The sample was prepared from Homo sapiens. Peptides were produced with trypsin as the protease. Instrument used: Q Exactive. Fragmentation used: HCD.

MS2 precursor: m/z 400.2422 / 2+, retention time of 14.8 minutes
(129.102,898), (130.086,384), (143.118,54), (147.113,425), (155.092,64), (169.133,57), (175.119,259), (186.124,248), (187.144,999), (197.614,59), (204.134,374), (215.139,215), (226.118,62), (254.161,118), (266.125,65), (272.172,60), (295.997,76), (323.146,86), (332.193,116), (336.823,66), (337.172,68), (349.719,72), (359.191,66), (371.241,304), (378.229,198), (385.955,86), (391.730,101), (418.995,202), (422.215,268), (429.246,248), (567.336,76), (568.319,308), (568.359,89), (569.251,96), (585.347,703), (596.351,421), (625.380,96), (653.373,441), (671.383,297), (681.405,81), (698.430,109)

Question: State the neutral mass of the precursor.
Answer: By the relation M = (m/z − 1.00728) × 2, M is 798.470 Da.

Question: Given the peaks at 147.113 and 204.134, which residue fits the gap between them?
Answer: The gap equals 57.021 and corresponds to glycine (G), which has a residue mass of 57.021.

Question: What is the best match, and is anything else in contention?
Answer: {"TLRPQGK": "99%"}

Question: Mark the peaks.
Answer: {"y1": 147.11, "y2": 204.13, "y3": 332.19, "y4": 429.25, "y5": 585.35, "y6": 698.43, "y6++": 349.72, "b2": 215.14, "b3": 371.24, "b5": 596.35, "b6": 653.37, "y1-H2O": 129.10, "y1-NH3": 130.09, "y2-H2O": 186.12, "y5-NH3": 568.32, "y6-NH3": 681.41, "a2": 187.14, "a5": 568.36, "a6": 625.38, "p-NH3++": 391.73, "internal PQ": 226.12, "internal RP": 254.16}

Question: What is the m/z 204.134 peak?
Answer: m/z 204.134 is identified as y2, representing the last 2 residues (GK), charge 1+.

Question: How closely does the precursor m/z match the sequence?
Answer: Theoretical m/z = 400.2429, thus error = -1.7 ppm.

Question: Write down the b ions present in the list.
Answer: b2, b3, b5 and b6.